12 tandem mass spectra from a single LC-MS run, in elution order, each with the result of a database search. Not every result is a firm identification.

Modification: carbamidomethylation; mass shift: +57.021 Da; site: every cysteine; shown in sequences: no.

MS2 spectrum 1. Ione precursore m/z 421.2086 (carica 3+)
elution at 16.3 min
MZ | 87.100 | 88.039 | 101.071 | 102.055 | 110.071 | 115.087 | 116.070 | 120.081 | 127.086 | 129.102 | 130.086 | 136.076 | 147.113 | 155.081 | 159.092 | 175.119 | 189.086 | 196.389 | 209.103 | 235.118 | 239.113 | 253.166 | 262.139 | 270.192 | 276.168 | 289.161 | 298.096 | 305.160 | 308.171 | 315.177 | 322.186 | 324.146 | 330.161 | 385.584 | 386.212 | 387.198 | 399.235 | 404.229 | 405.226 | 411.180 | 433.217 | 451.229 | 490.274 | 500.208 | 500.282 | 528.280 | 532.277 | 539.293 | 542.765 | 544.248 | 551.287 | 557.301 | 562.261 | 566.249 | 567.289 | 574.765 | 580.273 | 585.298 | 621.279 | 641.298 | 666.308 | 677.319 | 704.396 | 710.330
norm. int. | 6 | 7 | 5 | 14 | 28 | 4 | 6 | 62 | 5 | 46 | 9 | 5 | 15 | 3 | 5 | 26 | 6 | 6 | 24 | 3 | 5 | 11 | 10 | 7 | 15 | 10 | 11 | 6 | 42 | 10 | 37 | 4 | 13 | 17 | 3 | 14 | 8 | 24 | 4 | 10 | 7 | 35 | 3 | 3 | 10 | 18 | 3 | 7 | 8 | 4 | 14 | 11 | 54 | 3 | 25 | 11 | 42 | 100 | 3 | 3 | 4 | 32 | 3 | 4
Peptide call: LREEGPEEFR
How sure: very likely, 90%
Intensity explained: 57%
Organism: Sordaria macrospora
Stretches of unproven order: none
Interpreted peaks:
585.298	b5
120.081	imm F
562.261	y4-18
580.273	y4
322.186	y2
451.229	y3
677.319	y5
175.119	y1
567.289	b5-18
528.280	b4
102.055	imm E
330.161	y5-18^2+
253.166	b2-17
574.765	y9^2+
557.301	a5
500.282	a4
399.235	b3
433.217	y3-18
270.192	b2
305.160	y2-17
127.086	b2-17^2+
544.248	b9^2+
566.249	y9-17^2+
155.081	internal-GP

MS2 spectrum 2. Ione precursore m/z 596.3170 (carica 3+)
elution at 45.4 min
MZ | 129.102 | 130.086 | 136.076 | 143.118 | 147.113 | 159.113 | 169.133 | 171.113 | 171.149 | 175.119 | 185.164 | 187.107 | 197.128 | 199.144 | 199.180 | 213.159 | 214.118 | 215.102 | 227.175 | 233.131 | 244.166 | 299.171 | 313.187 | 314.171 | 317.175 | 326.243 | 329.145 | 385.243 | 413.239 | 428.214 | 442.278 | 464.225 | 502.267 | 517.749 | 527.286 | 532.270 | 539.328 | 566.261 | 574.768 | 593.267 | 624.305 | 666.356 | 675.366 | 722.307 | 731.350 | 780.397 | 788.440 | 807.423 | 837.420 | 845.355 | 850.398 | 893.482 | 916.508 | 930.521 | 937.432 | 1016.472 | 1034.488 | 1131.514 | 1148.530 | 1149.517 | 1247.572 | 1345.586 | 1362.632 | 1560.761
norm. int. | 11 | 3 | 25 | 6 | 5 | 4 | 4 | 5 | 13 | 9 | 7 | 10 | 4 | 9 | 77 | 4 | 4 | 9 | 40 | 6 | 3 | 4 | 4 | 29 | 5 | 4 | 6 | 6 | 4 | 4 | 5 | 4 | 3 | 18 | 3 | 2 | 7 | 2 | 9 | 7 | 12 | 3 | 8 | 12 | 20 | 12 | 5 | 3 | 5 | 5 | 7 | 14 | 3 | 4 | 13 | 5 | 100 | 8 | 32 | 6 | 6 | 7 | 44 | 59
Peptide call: IIVVDVNPSKEEW[Oxidation]SR
How sure: likely, 75%
Interpreted peaks:
1034.488	y8
199.180	a2
1560.761	y13
1362.632	y11
227.175	b2
1148.530	y9
314.171	internal-VVD
731.350	y12^2+
517.749	y8^2+
937.432	y7
171.149	internal-VV-28
722.307	y5
624.305	y10^2+
187.107	internal-VD-28
215.102	internal-VD
574.768	y9^2+
199.144	internal-VV
175.119	y1
1131.514	y9-17
593.267	y4
185.164	internal-IV-28
850.398	y6
1345.586	y11-17
329.145	internal-DVN
837.420	y14^2+
1016.472	y8-18
428.214	internal-VDVN
214.118	internal-VN
213.159	internal-IV
464.225	y3
413.239	internal-VVDV
326.243	b3
313.187	internal-PSK
566.261	y9-17^2+

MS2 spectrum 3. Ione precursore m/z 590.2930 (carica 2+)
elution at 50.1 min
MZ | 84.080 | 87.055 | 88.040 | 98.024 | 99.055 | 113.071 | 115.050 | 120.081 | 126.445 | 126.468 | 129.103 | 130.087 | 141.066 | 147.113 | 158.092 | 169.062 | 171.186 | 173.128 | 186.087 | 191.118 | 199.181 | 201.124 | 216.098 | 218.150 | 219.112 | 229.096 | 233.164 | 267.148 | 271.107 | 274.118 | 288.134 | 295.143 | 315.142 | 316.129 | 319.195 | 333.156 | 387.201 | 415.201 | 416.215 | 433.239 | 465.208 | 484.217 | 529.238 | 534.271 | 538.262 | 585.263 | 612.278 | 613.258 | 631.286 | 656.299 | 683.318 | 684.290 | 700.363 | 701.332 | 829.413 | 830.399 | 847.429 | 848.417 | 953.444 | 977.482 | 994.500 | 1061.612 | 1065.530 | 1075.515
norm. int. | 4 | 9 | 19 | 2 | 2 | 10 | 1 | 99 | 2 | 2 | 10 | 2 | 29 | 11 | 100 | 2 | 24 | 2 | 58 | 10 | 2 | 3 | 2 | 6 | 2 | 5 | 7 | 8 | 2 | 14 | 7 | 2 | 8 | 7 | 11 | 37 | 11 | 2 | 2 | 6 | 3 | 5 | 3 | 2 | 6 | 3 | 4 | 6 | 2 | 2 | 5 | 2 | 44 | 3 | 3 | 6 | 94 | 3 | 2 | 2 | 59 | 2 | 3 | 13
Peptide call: NAFFN[Ammonia-loss]GLNTAK
How sure: likely, 70%
Interpreted peaks:
158.092	a2
120.081	imm F
847.429	y8
994.500	y9
186.087	b2
700.363	y7
333.156	b3
147.113	y1
319.195	y3
129.103	y1-18
191.118	internal-AF-28
87.055	a1
315.142	b3-18
267.148	internal-FF-28
316.129	b3-17
433.239	y4
218.150	y2
830.399	y8-17
84.080	imm K-17
829.413	y8-18
1065.530	y10
201.124	y2-17
219.112	internal-AF
416.215	y4-17
169.062	b2-17
130.087	y1-17
216.098	internal-NT
415.201	internal-FN[Ammonia-loss]GL
295.143	internal-FF

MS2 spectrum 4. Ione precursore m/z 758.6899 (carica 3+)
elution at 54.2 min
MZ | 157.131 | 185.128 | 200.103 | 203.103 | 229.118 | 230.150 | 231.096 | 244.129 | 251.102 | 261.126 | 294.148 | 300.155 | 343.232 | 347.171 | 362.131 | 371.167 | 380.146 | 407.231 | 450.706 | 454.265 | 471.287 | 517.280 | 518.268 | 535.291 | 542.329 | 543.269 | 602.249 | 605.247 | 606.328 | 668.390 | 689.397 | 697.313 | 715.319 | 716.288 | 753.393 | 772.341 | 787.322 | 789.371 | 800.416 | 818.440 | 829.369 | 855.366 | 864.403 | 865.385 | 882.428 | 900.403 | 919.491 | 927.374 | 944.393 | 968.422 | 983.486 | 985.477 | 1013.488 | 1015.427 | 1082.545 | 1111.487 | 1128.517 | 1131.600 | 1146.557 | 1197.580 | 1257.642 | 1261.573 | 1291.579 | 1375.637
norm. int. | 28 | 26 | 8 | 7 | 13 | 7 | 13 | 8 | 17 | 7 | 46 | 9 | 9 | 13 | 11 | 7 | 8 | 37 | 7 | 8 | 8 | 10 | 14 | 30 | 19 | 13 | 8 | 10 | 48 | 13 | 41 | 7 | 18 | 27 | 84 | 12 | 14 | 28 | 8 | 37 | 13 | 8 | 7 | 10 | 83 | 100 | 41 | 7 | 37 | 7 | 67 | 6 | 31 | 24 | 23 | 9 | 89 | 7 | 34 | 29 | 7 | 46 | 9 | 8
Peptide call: LADKN[Deamidated]GDGQIDYTEFAQIM[Oxidation]K
How sure: near certain, 98%
Intensity explained: 74%
Organism: Sordaria macrospora
Stretches of unproven order: L1-A2, K4-D7, T13-E14, M19-K20
Interpreted peaks:
900.403	b9
1128.517	b11
753.393	y6
983.486	y8
606.328	y5
1261.573	y10
294.148	y2
689.397	y6-64
919.491	y8-64
407.231	y3
818.440	y7-64
1146.557	y9
1013.488	b10
535.291	y4
1197.580	y10-64
157.131	a2
185.128	b2
1082.545	y9-64
542.329	y5-64
715.319	b7
518.268	y4-17
829.369	y14-17^2+
229.118	internal-ID
231.096	internal-TE
347.171	internal-FAQ
772.341	b8
362.131	internal-DYT-18
517.280	y4-18
1111.487	b11-17
1291.579	b12
343.232	y3-64
300.155	b3
200.103	internal-AQ
380.146	internal-DYT
244.129	internal-DK
261.126	internal-IM[Oxidation]
230.150	y2-64
450.706	b9^2+
203.103	internal-TE-28
697.313	b7-18

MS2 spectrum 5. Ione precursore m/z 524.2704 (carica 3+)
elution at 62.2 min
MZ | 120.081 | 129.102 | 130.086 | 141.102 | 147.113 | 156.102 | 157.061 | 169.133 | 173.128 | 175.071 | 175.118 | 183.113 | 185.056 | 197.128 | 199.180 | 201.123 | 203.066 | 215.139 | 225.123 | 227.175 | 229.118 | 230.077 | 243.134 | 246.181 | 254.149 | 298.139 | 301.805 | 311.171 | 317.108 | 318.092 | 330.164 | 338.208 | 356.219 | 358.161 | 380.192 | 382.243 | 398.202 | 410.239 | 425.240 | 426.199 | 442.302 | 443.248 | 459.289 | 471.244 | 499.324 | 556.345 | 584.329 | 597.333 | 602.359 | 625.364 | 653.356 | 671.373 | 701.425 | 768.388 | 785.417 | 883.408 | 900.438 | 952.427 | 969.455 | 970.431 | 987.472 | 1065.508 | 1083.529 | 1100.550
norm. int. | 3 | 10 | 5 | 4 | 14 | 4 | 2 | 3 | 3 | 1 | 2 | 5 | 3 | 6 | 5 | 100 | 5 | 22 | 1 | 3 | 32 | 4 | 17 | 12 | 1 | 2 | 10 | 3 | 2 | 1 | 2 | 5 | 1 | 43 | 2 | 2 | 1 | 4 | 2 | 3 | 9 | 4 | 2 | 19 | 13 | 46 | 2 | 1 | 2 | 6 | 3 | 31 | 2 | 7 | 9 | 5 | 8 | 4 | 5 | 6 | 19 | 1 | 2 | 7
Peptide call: DIEILSDNN[Deamidated]GGPVVK
How sure: near certain, 98%
Intensity explained: 81%
Organism: Sordaria macrospora
Stretches of unproven order: D1-I2, S6-D7
Interpreted peaks:
201.123	a2
556.345	y6
358.161	b3
229.118	b2
215.139	internal-IE-28
987.472	y10
471.244	b4
243.134	internal-IE
147.113	y1
499.324	y5
246.181	y2
129.102	y1-18
442.302	y4
785.417	y8
900.438	b8
1100.550	y11
197.128	internal-PV
130.086	y1-17
203.066	internal-SD
199.180	internal-IL-28
883.408	b8-17
338.208	internal-IEI-18
969.455	y10-18
230.077	internal-DN
443.248	a4
173.128	y3^2+
169.133	internal-PV-28
653.356	b6-18
311.171	internal-GGPV
185.056	internal-SD-18
227.175	internal-IL
584.329	b5
1083.529	y11-17
317.108	internal-SDN
330.164	a3
175.071	internal-SD-28
254.149	internal-GPV
356.219	internal-IEI
225.123	internal-IE-18

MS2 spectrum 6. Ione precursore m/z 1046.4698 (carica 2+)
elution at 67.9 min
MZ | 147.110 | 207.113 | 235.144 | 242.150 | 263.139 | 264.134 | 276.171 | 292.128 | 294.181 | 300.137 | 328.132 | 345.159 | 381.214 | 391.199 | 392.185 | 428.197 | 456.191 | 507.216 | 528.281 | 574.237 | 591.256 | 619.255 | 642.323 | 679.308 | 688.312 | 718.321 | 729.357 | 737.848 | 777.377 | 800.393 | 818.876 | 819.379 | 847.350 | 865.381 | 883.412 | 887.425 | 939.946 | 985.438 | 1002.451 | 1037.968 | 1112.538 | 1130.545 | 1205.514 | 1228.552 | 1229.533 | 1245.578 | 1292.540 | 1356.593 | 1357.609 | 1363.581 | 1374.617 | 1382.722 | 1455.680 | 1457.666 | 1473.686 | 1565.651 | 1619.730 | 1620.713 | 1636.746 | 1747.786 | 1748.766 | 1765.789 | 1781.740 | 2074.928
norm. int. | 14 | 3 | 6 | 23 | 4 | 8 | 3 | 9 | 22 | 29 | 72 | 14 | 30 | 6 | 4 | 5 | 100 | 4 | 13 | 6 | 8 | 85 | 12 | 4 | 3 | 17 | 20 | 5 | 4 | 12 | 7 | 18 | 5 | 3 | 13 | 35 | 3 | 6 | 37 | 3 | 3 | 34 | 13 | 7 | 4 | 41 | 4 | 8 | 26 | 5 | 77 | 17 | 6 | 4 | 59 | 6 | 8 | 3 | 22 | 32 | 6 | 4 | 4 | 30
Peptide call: CAIQ[Ammonia-loss]YVEDKDSASNFSFK
How sure: likely, 70%
Interpreted peaks:
456.191	b4
619.255	b5
1374.617	y12
1473.686	y13
1245.578	y11
1002.451	y9
887.425	y8
1130.545	y10
1747.786	y15
381.214	y3
294.181	y2
1636.746	y14
729.357	y6
718.321	b6
345.159	b3
1205.514	b10
528.281	y4
642.323	y5
800.393	y7
1619.730	y14-17
591.256	a5
1228.552	y11-17
818.876	y14^2+
1455.680	y13-18
235.144	internal-YV-28
1363.581	b12
428.197	a4
1781.740	b16-17
263.139	internal-YV
1292.540	b11
1112.538	y10-18
865.381	y15-18^2+
276.171	y2-18

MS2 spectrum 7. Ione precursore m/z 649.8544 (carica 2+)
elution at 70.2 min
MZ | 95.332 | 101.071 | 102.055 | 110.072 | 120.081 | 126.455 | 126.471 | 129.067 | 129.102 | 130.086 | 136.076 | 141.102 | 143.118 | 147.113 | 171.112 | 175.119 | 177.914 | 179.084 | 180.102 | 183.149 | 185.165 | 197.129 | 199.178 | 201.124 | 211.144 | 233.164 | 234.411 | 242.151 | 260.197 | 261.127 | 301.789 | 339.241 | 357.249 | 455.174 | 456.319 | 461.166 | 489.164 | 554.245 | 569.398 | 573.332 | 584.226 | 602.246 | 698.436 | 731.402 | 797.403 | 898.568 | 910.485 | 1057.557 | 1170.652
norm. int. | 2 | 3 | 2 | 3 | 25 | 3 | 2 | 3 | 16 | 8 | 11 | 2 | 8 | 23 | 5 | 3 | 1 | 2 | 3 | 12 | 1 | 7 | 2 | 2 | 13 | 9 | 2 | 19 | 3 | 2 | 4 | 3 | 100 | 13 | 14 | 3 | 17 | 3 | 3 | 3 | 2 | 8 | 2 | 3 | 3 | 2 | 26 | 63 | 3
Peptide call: AGLFD[Dehydrated]DEIVPIK
How sure: toss-up, 45%
Close rivals: AGLFDD[Dehydrated]EIVPIK (toss-up, 45%)
Organism: Sordaria macrospora
Interpreted peaks for the leading candidate:
357.249	y3
1057.557	y9
910.485	y8
120.081	imm F
147.113	y1
242.151	b3
489.164	internal-FD[Dehydrated]DE
129.102	y1-18
456.319	y4
211.144	internal-PI
183.149	internal-PI-28
143.118	internal-GL-28
130.086	y1-17
197.129	internal-VP
171.112	internal-GL
339.241	y3-18
1170.652	y10
101.071	a2
129.067	b2
260.197	y2
569.398	y5
698.436	y6
102.055	imm E

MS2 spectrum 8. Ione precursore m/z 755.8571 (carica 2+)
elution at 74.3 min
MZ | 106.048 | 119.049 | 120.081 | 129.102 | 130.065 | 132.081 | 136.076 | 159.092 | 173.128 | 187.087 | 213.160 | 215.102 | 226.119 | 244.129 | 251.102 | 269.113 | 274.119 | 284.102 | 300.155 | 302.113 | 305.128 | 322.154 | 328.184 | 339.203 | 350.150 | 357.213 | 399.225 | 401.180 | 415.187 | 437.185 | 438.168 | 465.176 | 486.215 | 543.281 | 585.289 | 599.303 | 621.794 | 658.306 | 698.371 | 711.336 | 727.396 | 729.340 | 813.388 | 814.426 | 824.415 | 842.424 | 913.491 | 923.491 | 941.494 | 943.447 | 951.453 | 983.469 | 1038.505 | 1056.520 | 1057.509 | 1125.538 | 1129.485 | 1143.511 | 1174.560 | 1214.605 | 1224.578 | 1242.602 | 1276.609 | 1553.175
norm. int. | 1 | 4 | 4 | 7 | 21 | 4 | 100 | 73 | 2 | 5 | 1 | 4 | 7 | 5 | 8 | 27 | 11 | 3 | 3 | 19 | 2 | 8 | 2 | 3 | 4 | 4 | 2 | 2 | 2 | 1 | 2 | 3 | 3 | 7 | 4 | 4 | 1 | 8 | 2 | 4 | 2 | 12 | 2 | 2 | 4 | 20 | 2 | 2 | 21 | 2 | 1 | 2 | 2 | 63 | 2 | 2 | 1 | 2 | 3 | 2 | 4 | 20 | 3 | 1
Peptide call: DKLGEDALVDWYS
How sure: near certain, 99%
Intensity explained: 83%
Organism: Sordaria macrospora
Stretches of unproven order: D1-K2, G4-E5
Interpreted peaks:
136.076	imm Y
159.092	imm W
1056.520	b10
269.113	y2
941.494	b9
842.424	b8
1242.602	b11
302.113	internal-DW
729.340	b7
274.119	internal-DW-28
658.306	b6
322.154	internal-WY-28
251.102	y2-18
543.281	b5
226.119	b2-18
244.129	b2
711.336	b7-18
215.102	internal-VD
824.415	b8-18
357.213	b3
350.150	internal-WY
1224.578	b11-18
339.203	b3-18
465.176	internal-DWY
300.155	internal-LGE
814.426	a8
923.491	b9-18
1038.505	b10-18
1214.605	a11
401.180	internal-VDW
328.184	internal-LVD
399.225	internal-DALV
437.185	y3-18
213.160	internal-LV
106.048	y1

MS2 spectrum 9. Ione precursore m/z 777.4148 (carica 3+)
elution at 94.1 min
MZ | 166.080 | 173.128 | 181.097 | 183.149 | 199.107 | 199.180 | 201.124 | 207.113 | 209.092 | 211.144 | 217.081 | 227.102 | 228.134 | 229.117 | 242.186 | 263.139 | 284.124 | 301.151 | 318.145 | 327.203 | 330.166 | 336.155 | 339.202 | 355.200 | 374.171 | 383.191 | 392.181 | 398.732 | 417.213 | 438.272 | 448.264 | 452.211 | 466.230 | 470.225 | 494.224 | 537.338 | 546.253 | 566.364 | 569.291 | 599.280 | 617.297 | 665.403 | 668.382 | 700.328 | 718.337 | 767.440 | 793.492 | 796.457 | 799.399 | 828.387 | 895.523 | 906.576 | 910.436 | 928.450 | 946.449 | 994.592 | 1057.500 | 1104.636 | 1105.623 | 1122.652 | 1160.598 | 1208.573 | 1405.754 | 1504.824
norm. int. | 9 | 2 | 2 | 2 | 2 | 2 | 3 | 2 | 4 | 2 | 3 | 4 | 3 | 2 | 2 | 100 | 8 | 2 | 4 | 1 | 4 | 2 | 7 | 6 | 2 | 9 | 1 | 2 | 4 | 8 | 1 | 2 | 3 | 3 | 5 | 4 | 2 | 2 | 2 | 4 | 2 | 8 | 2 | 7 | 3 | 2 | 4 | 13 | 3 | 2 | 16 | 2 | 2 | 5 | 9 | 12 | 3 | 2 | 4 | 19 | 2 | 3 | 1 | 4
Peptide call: TDLKPLQVVQPEGVSFTVEPF
How sure: near certain, 99%
Intensity explained: 73%
Organism: Sordaria macrospora
Stretches of unproven order: T1-D2, K4-Q7, P11-V14, S15-V18, P20-F21
Interpreted peaks:
263.139	y2
1122.652	b10
895.523	b8
796.457	b7
994.592	b9
383.191	internal-PEGV
284.124	internal-PEG
438.272	internal-PLQV
339.202	internal-PLQ
537.338	internal-PLQVV
318.145	internal-SFT-18
209.092	internal-PE-18
330.166	b3
1105.623	b10-17
1504.824	b14
227.102	internal-PE
228.134	internal-QV
217.081	b2
470.225	internal-PEGVS
1208.573	y11
201.124	internal-TV
173.128	internal-TV-28
336.155	internal-SFT
617.297	internal-PEGVSF
183.149	internal-PL-28
242.186	internal-LK
229.117	internal-DL
398.732	b7^2+
1104.636	b10-18
211.144	internal-PL
374.171	y3-18
199.107	internal-PE-28
392.181	y3
327.203	internal-QVV
448.264	b8^2+

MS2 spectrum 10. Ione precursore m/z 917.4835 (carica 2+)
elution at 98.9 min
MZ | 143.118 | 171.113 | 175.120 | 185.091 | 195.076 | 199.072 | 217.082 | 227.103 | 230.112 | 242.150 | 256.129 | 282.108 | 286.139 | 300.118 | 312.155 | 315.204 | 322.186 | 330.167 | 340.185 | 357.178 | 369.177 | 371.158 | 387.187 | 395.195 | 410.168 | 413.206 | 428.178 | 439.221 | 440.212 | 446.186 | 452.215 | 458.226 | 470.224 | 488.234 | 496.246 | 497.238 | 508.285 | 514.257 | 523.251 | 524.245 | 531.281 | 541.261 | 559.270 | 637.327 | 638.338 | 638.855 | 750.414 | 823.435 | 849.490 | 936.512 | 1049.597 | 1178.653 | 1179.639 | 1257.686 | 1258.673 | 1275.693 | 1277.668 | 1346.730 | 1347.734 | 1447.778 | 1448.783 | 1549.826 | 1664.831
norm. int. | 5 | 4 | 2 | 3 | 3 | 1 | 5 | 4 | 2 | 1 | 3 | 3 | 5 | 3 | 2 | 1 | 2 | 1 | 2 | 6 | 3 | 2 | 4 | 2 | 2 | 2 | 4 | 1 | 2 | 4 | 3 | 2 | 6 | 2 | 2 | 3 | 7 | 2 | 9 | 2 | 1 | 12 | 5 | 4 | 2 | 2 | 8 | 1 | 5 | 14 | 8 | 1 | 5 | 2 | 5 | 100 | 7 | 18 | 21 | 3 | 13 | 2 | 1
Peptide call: GLDTTAPELSVIESVFR
How sure: near certain, 99%
Intensity explained: 72%
Organism: Sordaria macrospora
Stretches of unproven order: G1-L2, P7-E8, S14-V15
Interpreted peaks:
1275.693	y11
1347.734	y12 13C
1346.730	y12
936.512	y8
541.261	b6-18
1049.597	y9
750.414	y6
508.285	y4
470.224	b5-18
286.139	b3
1258.673	y11-17
217.082	internal-DT
559.270	b6
849.490	y7
143.118	a2
637.327	y5
387.187	b4
171.113	b2
227.103	internal-PE
369.177	b4-18
1447.778	y13
340.185	internal-PEL
175.120	y1
488.234	b5
312.155	internal-LDT-18
322.186	y2
1257.686	y11-18
330.167	internal-LDT
199.072	internal-DT-18
531.281	a6

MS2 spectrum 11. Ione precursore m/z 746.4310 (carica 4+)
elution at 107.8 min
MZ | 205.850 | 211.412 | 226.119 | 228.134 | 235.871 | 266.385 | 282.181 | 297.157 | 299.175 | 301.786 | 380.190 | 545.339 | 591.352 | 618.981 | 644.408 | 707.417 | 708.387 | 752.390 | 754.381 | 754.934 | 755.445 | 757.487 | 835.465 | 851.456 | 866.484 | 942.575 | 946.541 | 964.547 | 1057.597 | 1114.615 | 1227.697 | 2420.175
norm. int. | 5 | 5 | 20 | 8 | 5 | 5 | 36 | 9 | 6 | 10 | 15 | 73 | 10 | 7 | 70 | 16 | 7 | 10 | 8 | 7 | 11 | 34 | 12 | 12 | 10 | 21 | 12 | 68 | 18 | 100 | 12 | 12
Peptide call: KTLFTPYLPQATLPALLGN[Deamidated]GQLVSGILR
How sure: very likely, 90%
Intensity explained: 77%
Organism: Sordaria macrospora
Stretches of unproven order: K1-T5, P6-Y7, P9-L13, P14-L16, G20-Q21, S24-R28
Interpreted peaks:
1114.615	y11
545.339	y5
644.408	y6
964.547	b8
282.181	internal-LPA
757.487	y7
942.575	y9
226.119	internal-PQ
1057.597	y10
1227.697	y12
946.541	b8-18
851.456	b7
591.352	b5
297.157	internal-PQA
754.934	y15^2+

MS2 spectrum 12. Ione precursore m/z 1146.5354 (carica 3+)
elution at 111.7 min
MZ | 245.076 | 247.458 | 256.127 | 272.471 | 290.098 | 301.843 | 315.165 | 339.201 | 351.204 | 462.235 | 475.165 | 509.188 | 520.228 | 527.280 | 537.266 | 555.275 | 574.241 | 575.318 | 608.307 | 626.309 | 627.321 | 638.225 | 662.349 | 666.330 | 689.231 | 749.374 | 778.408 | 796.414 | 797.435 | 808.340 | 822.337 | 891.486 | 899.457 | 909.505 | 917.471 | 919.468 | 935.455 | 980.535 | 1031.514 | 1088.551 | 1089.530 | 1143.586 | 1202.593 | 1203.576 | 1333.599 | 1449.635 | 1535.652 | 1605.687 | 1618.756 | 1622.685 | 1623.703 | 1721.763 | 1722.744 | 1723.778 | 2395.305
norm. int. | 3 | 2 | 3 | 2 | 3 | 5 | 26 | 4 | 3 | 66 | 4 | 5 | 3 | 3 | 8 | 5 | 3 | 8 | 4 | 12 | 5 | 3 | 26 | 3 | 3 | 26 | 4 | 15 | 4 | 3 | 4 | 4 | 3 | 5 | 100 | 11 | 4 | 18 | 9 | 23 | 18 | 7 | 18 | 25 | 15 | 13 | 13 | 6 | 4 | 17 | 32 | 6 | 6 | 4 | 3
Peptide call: ASEGPLAGILAYTEDEVVSSDMNGNPASSIFD[Dehydrated]AK
How sure: very likely, 85%
Intensity explained: 74%
Organism: Sordaria macrospora
Stretches of unproven order: A1-L6, G8-I9, T13-V17, S20-D21, P26-A27, D32-K34
Interpreted peaks:
917.471	y9
462.235	y4
749.374	y7
662.349	y6
315.165	y3
1088.551	y11
1202.593	y12
980.535	b11
1622.685	y16
1333.599	y13
796.414	b9
1535.652	y15
626.309	b7
1031.514	y10
575.318	y5
537.266	b6-18
1143.586	b12
1605.687	y16-17
1721.763	y17
509.188	internal-YTED
909.505	b10
555.275	b6
778.408	b9-18
475.165	internal-TEDE
608.307	b7-18
891.486	b10-18
339.201	internal-GPLA
245.076	internal-ED
899.457	y9-18
256.127	internal-PAS
527.280	a6
290.098	internal-SSD

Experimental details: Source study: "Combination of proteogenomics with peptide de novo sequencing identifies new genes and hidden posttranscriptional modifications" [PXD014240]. The sample originates from Sordaria macrospora. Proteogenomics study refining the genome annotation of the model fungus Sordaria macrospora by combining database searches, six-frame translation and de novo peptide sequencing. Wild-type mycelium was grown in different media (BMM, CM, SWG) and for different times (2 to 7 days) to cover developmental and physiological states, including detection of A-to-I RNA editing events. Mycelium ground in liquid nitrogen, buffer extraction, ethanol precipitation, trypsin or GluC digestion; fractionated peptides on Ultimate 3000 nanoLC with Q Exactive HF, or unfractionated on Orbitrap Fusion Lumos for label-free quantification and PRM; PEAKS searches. Recorded for this sample: strain: R19027 (wild type); genotype: wild type; genome: PRJNA391581; material: mycelium; time: 7 days; medium: BMM liquid medium; method: trypsin digestion, pH 8. For digestion, trypsin was used.